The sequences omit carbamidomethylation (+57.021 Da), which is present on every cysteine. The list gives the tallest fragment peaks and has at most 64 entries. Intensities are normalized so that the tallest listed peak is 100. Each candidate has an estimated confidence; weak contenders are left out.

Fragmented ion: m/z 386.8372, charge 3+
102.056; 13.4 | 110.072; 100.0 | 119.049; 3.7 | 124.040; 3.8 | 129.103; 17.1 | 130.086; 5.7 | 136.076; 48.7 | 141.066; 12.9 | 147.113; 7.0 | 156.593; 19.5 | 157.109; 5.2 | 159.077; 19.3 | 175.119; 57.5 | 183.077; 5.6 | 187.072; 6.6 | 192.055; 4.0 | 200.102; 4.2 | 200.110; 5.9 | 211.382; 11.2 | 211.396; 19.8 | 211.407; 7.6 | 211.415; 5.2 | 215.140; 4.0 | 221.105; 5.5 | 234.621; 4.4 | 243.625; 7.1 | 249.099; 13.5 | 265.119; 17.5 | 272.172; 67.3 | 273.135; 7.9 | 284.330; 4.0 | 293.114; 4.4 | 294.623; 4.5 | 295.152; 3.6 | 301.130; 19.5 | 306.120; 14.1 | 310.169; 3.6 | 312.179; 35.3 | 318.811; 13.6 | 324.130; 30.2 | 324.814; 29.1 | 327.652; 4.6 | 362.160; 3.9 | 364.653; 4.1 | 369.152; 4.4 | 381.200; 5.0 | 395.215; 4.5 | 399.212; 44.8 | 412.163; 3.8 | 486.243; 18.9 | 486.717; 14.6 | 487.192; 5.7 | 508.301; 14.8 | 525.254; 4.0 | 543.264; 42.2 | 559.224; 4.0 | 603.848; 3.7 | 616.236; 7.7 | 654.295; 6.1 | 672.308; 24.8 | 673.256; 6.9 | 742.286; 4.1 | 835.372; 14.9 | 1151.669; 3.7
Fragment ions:
175.119 y1
312.179 y2
156.593 y2++
399.212 y3
200.110 y3++
486.243 y4
243.625 y4++
543.264 y5
672.308 y6
835.372 y7
486.717 y8++
324.814 y8+++
187.072 b2
324.130 b3
487.192 b4
616.236 b5
673.256 b6
157.109 y1-H2O
295.152 y2-NH3
381.200 y3-H2O
234.621 y4-H2O++
525.254 y5-H2O
654.295 y6-H2O
327.652 y6-H2O++
306.120 b3-H2O
742.286 b7-H2O
159.077 a2
265.119 YE-CO internal
273.135 HY-CO internal
293.114 YE internal
301.130 HY internal
369.152 GSSH internal
102.056 immonium E
110.072 immonium H
136.076 immonium Y
Peptide: GQ[Deamidated]HYEGSSHR
P(correct): 99%
Modifications: deamidation on Q2 | Molecular formula: C47H67N17O18 | Error: +4.1 ppm | Explained intensity: 71% | Measured neutral mass: 1157.490 Da | Order not fixed by the main ion series: G1-Q2

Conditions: Biological source: Homo sapiens. Conditions of this sample: material: stimulated saliva; extract: LysC and trypsin digest; method: nano-LC C18 reversed phase, Q Exactive HF, top12 DDA HCD. The proteins were cleaved with trypsin. Which fragmentation method? HCD.